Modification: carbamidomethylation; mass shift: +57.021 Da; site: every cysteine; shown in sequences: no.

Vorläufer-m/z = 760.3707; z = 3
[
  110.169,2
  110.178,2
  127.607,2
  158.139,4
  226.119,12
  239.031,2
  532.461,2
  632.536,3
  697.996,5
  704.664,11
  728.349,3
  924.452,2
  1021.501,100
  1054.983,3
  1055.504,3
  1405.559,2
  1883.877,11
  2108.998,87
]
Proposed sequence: VAPQNDSFGTQLPPMHQQQR [low, 60%]
Measured neutral mass: 2278.090 Da
Assignments:
m/z 924.45: y7
m/z 1021.50: y8
m/z 1883.88: y16
m/z 2109.00: y18
m/z 1054.98: y18^2+
m/z 226.12: PQ internal

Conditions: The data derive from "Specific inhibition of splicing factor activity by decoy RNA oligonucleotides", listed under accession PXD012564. Origin (species): Homo sapiens. Sample details: strain: HEK293; material: nuclear extract; extract: biotinylated RNA oligonucleotide pull-down. Enzyme: trypsin. Spectra from Q Exactive. Peaks come from MaxQuant's processed lists, in which most multiply charged fragments are given as 1+.